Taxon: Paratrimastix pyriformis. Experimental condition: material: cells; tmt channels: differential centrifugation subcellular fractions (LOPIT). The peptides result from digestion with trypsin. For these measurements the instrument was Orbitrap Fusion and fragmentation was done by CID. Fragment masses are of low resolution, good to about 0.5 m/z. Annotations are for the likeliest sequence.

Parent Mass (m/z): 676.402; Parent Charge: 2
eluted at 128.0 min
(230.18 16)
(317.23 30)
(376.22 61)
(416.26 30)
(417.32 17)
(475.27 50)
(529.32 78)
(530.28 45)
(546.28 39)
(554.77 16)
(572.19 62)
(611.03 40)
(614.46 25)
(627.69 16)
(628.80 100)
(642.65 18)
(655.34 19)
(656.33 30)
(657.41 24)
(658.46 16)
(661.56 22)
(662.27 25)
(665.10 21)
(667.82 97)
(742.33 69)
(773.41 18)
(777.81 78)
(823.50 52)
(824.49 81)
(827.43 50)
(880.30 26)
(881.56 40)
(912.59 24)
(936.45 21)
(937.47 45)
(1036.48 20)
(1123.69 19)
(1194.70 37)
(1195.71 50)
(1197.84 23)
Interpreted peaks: b1 at 317.23, b2 at 416.26, y5 or b3 at 529.32, y7 at 823.50, y8 at 936.45
Ranked matches:
#1 (+229.16)-SVLFFGPLSR | very high
Modified residues: a TMT 6/10/11-plex tag on the N-terminus | Molecular formula: C62[13C]4H103N14[15N]O15 | Theoretical neutral mass: 1350.7863 Da | Cleavages seen: 3 of 9 | Precursor neutral mass: 1350.789 Da | Stretches of unproven order: F4-R10